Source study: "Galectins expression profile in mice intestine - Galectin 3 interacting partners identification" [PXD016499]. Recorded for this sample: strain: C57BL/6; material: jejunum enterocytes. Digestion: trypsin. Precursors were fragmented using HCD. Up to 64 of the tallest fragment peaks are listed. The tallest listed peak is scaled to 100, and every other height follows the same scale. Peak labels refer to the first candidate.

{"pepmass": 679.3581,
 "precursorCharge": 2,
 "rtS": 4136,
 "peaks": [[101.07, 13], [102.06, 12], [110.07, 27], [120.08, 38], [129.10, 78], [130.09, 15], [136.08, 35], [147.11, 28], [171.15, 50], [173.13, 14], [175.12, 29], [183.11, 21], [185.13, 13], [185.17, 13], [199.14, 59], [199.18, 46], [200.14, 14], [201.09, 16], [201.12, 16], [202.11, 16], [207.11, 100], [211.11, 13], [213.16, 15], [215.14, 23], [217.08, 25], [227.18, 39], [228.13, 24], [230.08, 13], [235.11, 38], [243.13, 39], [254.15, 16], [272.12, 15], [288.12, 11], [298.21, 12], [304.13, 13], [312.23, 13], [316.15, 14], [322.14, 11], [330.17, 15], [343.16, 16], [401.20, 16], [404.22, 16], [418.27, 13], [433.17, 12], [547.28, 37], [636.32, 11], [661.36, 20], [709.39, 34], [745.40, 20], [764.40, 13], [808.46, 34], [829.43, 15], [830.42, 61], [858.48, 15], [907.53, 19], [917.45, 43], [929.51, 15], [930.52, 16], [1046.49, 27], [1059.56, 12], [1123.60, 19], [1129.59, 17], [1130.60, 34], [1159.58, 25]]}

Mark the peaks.
imm. E (102.06), a2 (171.15), y1 (175.12), b2 (199.14), int. PSS (272.12), b3 (312.23), int. LES (330.17), y5 (547.28), y7 (830.42), y8 (917.45), y9 (1046.49), y10 (1159.58)

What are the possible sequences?
VVLESPWPSSTR 0.99
Apparently also in the isolation window: LLAEALNQVTQR, 2+, precursor 678.39. Ions: b2 (227.18), b3 (298.21), y3 (404.22), y6 (745.40), y7 (858.48), y8 (929.51), y10 (1129.59)